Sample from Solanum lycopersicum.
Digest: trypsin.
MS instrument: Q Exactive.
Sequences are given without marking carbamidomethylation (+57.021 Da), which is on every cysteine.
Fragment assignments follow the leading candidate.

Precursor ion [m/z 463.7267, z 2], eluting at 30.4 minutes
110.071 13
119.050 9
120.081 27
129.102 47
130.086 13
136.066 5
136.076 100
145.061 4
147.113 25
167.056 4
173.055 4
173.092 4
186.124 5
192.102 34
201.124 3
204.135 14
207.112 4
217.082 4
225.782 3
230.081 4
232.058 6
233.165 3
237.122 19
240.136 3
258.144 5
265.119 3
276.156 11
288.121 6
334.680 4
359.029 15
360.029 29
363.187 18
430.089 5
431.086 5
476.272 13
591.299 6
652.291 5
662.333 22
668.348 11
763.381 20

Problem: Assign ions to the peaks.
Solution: 147.113 = y1 +K, 276.156 = y2 +E, 363.187 = y3 +S, 476.272 = y4 +L, 591.299 = y5 +D, 662.333 = y6 +A, 763.381 = y7 +T, 265.119 = b2 +YT, 129.102 = y1-H2O, 130.086 = y1-NH3, 258.144 = y2-H2O, 237.122 = a2, 173.092 = internal-TA, 201.124 = internal-LS, 217.082 = internal-SE, 288.121 = internal-TAD, 136.076 = Y immonium

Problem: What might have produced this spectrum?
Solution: {"YTADLSEK": "firm"}

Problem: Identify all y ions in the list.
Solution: y1, y2, y3, y4, y5, y6 and y7.

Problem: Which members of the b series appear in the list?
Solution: b2.

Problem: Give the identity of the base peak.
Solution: The peak at m/z 136.076 is assigned to Y immonium, which represents the immonium ion of tyrosine.

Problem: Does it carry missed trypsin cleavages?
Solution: No site was missed.